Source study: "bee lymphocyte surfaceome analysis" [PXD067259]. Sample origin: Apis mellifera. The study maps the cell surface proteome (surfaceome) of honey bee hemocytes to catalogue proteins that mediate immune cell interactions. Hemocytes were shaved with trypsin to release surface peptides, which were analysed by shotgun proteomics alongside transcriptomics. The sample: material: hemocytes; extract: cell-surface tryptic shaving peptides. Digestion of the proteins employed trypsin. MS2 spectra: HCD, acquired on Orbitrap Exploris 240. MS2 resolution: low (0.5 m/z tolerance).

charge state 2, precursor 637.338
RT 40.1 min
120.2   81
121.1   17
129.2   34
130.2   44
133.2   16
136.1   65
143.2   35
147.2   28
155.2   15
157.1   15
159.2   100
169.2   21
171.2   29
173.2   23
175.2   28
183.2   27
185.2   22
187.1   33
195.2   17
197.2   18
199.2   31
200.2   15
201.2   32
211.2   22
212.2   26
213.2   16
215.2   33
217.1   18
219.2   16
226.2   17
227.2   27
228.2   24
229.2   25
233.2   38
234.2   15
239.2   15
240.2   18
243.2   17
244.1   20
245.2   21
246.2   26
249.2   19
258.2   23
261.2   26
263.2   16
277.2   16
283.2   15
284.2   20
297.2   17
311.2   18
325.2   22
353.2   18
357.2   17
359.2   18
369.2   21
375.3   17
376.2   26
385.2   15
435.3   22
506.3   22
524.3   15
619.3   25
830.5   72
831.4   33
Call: GISWPNIAPYR
Estimated confidence: 99%
PTMs: none; Formula: C60H88N16O15; Explained intensity: 29%; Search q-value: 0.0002; Observed mass: 1272.661 Da
Annotated peaks: y1 = 175.2, y3 = 435.3, y4 = 506.3, y5 = 619.3, y7 = 830.5, b2 = 171.2, b3 = 258.2, y1-H2O = 157.1, b3-H2O = 240.2, a2 = 143.2, imm. Y = 136.1, imm. W = 159.2, y7 M+1 = 831.4